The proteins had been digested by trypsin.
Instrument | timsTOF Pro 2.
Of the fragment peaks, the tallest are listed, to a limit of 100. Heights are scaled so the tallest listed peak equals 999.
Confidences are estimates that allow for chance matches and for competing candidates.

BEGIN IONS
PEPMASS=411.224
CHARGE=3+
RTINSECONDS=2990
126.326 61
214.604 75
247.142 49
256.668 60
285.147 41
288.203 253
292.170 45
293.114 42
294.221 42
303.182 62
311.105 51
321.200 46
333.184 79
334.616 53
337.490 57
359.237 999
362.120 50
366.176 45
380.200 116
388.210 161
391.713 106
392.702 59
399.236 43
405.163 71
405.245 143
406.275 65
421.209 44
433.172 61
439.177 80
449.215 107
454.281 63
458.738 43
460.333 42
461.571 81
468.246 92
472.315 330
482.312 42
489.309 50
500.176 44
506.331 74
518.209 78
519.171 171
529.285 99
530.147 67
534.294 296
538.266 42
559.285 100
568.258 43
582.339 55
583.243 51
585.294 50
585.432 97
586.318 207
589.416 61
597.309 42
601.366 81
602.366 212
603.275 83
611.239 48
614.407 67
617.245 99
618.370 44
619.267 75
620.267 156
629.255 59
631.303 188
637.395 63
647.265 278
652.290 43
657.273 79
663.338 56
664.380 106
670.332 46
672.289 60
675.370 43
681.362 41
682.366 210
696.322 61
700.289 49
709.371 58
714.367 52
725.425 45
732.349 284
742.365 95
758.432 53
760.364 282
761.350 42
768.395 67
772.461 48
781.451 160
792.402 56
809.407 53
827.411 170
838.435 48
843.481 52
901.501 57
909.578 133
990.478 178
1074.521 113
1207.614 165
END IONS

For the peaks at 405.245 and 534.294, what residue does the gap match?
The gap equals 129.049 and corresponds to glutamate (E), which has a residue mass of 129.043.

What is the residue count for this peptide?
A total of 10 residues.

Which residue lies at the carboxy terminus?
R (arginine).

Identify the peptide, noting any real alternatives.
LKYEN[-17.0265]ELALR, 90%

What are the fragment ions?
{"y(2)+": 288.20, "y(3)+": 359.24, "b(3)+": 405.25, "y(4)+": 472.32, "int. YEN[-17.0265]E": 519.17, "b(9)++": 529.29, "b(4)+": 534.29, "y(5)+": 601.37, "b(5)+": 631.30, "y(6)-NH3+": 681.36, "a(6)+": 732.35, "b(6)+": 760.36, "y(7)-H2O+": 809.41, "y(7)+": 827.41, "y(8)+": 990.48}

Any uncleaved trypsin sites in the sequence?
It contains 1, located after K2.

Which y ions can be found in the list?
y2, y3, y4, y5, y7 and y8.

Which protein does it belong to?
Keratin, type I cytoskeletal 15 (KRT15, P19012), residues 193 to 202; number of other genes with the same peptide: 1.